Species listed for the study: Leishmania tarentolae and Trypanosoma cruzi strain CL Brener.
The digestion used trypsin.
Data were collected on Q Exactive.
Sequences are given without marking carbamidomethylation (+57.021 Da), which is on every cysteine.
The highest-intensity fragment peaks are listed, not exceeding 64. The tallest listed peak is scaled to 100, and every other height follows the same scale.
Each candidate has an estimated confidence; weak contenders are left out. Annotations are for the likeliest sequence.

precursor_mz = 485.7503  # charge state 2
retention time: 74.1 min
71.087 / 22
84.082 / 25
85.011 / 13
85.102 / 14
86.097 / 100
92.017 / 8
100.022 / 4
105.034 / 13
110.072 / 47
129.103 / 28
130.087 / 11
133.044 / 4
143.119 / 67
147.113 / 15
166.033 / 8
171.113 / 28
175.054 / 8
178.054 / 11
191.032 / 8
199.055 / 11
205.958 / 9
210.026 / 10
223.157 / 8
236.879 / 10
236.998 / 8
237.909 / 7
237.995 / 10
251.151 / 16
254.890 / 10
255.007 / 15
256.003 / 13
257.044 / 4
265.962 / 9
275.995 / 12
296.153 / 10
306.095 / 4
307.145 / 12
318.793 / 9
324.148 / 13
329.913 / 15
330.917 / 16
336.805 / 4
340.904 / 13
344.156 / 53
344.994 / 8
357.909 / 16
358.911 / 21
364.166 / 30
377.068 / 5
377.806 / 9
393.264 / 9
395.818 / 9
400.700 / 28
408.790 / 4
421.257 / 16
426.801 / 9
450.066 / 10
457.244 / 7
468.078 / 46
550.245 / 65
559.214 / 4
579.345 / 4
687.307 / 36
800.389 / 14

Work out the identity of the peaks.
147.113 y1 +K
307.145 y2 +C
364.166 y3 +G
550.245 y4 +W
687.307 y5 +H
344.156 y5 2+
800.389 y6 +L
400.700 y6 2+
457.244 y7 2+ +L
171.113 b2 +GL
421.257 b4 +LH
129.103 y1-H2O
130.087 y1-NH3
143.119 a2
393.264 a4
223.157 int. LH-CO
251.151 int. LH
296.153 int. HW-CO
324.148 int. HW
84.082 immonium K-NH3
86.097 immonium L/I
110.072 immonium H
133.044 immonium C(cam)

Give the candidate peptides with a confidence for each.
GLLHWGCK
Probability: 99%
Not ruled out: -

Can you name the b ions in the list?
b2 and b4.

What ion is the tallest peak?
The signal at m/z 86.097 is annotated immonium L/I: the immonium ion of leucine or isoleucine.

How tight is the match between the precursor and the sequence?
Calc. m/z 485.7500, error +0.6 ppm.

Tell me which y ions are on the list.
y1, y2, y3, y4, y5, y6 and y7.